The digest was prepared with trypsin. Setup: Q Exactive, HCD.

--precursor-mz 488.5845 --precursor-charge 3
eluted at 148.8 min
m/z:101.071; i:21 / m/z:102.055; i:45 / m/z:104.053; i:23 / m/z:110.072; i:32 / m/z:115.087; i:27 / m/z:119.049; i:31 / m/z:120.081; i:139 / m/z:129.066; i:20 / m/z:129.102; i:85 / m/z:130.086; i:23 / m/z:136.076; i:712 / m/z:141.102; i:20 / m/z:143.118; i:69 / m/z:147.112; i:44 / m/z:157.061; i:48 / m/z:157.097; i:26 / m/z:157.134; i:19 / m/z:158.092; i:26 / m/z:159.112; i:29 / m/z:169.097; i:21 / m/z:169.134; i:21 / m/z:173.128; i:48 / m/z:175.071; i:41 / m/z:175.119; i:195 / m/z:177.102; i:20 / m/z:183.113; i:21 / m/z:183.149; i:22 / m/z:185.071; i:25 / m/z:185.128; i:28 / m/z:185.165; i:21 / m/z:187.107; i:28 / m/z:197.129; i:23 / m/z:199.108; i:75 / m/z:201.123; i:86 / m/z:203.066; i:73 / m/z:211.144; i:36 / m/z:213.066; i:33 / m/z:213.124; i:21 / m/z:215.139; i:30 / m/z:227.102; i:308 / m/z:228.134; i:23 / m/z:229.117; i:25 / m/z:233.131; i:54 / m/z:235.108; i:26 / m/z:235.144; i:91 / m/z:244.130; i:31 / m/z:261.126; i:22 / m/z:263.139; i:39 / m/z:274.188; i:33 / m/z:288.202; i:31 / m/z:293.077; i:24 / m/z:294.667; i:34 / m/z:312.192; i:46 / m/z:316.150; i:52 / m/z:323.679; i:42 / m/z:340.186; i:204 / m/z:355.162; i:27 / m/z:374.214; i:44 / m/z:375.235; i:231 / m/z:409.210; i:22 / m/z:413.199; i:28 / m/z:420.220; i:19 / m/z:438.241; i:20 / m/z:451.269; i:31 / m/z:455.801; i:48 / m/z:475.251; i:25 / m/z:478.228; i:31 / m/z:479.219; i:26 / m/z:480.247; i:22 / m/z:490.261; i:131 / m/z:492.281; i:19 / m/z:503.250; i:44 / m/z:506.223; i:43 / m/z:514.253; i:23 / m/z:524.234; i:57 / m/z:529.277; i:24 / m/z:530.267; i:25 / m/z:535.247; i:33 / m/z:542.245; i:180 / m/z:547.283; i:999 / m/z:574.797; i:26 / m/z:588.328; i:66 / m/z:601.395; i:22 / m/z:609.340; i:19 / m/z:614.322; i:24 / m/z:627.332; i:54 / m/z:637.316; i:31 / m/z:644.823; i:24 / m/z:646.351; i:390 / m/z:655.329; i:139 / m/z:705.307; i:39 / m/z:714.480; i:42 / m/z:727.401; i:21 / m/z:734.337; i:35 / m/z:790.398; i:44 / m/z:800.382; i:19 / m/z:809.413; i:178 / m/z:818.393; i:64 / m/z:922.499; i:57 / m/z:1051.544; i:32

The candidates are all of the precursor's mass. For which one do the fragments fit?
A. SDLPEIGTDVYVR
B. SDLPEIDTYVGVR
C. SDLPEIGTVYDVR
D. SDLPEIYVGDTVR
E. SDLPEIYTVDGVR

Best fit: D
Count of matched b and y ions: 11 for A, 11 for B, 11 for C, 17 for D and 14 for E.

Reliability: 0.99
Marked peaks: {"y5": 547.283, "Imm-Y": 136.076, "y6": 646.351, "int PE": 227.102, "y3": 375.235, "int LPE": 340.186, "y1": 175.119, "b5": 542.245, "y7": 809.413, "b6": 655.329, "y4": 490.261, "int YV-CO": 235.144, "int TV": 201.123, "int VG-CO": 129.102, "int PE-CO": 199.108, "b2": 203.066, "b7": 818.393, "y8": 922.499, "b5-H2O": 524.234, "a6": 627.332, "b3": 316.150, "int TV-CO": 173.128, "Imm-E": 102.055, "a7": 790.398, "int PEIY": 503.250, "y6++": 323.679, "a2": 175.071, "int YV": 263.139, "int LP": 211.144, "y2": 274.188, "y9": 1051.544, "b6-H2O": 637.316, "b4": 413.199, "y1-NH3": 158.092, "y10++": 574.797, "int VG": 157.097, "int DL": 229.117, "y5-H2O": 529.277, "a5": 514.253, "int LP-CO": 183.149, "int TV-H2O": 183.113, "b7-H2O": 800.382}